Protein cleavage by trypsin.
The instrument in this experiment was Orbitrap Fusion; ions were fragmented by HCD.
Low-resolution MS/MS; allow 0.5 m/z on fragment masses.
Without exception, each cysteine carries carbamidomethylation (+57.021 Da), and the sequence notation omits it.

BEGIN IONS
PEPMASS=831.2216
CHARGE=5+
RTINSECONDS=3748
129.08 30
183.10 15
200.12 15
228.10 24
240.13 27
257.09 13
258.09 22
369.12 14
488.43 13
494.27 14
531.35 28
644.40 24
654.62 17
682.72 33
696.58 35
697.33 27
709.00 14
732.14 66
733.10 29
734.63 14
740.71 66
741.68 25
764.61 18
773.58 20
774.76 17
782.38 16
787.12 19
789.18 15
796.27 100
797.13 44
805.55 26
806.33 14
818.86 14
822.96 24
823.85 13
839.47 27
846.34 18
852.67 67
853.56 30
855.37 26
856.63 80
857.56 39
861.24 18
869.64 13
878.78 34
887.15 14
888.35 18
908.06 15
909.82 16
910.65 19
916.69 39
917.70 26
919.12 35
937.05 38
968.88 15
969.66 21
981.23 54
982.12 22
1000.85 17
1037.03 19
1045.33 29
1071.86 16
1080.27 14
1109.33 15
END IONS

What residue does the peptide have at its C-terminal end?
Arginine, i.e. R.

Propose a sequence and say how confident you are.
KVHEEEIRELQAQLQEQQVQVEM(ox)DM(ox)SKPDLTAALR
Confidence: 99%
Other contenders: nothing close

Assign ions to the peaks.
183.10 is b3(2+), 200.12 is a2, 228.10 is b2, 494.27 is b4, 531.35 is y5, 644.40 is y6, 696.58 is b11(2+), 697.33 is b17(3+), 732.14 is b12(2+), 796.27 is b13(2+), 805.55 is y14(2+), 839.47 is y8-17, 852.67 is b14(2+), 856.63 is y8, 857.56 is y8 13C, 916.69 is b15(2+), 919.12 is y16(2+), 968.88 is y17(2+), 981.23 is b16(2+), 1045.33 is b17(2+), 1071.86 is y10, 1109.33 is b18(2+)